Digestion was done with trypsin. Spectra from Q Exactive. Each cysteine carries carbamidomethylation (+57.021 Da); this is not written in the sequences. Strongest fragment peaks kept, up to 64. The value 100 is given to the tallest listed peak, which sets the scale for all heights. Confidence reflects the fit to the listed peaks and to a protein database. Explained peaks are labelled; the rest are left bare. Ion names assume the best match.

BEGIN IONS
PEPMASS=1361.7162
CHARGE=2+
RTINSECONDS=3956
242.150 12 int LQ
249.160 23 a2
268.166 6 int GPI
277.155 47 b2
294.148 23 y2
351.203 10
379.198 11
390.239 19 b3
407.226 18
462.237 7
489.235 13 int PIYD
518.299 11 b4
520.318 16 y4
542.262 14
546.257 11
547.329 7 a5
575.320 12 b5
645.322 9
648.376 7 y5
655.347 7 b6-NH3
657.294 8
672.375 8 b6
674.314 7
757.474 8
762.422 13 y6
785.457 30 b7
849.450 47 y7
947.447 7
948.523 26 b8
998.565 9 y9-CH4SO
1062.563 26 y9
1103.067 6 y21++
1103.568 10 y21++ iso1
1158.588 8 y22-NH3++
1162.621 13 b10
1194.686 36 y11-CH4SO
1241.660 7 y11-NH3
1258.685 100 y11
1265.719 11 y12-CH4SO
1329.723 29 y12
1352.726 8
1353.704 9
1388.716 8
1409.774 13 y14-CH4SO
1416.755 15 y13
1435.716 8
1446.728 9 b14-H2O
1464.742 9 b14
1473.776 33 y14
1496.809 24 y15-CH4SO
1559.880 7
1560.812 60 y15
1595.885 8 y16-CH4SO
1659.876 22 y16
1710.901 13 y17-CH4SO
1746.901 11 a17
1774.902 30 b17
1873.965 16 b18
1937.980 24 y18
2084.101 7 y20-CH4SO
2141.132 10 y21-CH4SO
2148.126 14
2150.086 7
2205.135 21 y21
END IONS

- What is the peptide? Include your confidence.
  1. YLLQGPIYDVSGSAPVNVSNQLLM(ox)K (firm)